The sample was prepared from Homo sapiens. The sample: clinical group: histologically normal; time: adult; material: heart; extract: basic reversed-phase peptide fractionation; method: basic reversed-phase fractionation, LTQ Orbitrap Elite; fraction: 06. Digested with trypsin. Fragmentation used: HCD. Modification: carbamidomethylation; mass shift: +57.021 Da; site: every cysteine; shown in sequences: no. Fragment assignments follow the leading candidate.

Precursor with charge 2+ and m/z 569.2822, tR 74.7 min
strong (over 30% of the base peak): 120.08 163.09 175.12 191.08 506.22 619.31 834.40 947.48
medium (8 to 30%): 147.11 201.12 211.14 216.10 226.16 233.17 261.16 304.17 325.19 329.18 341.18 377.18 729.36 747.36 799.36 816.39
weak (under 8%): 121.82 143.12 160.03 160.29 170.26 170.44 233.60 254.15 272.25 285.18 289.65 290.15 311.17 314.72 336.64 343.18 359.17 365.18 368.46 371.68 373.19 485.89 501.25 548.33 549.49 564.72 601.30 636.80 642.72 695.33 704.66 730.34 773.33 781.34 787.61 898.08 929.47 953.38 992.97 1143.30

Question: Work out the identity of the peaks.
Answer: 834.40 = y7+, 120.08 = imm(F), 163.09 = a1+, 191.08 = b1+, 619.31 = y5+, 175.12 = y1+, 506.22 = y4+, 947.48 = y8+, 377.18 = y3+, 747.36 = y6+, 304.17 = b2+, 216.10 = int(SQ), 816.39 = y7-H2O+, 201.12 = int(LS), 329.18 = int(LSQ), 729.36 = y6-H2O+, 373.19 = b3-H2O+, 365.18 = y6-H2O++, 290.15 = y2+, 929.47 = y8-H2O+, 359.17 = y3-H2O+, 311.17 = int(LSQ-H2O), 601.30 = y5-H2O+, 730.34 = y6-NH3+, 501.25 = b4-H2O+

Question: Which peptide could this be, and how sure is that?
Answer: [Carbamyl]-FLSQIESDR (99%)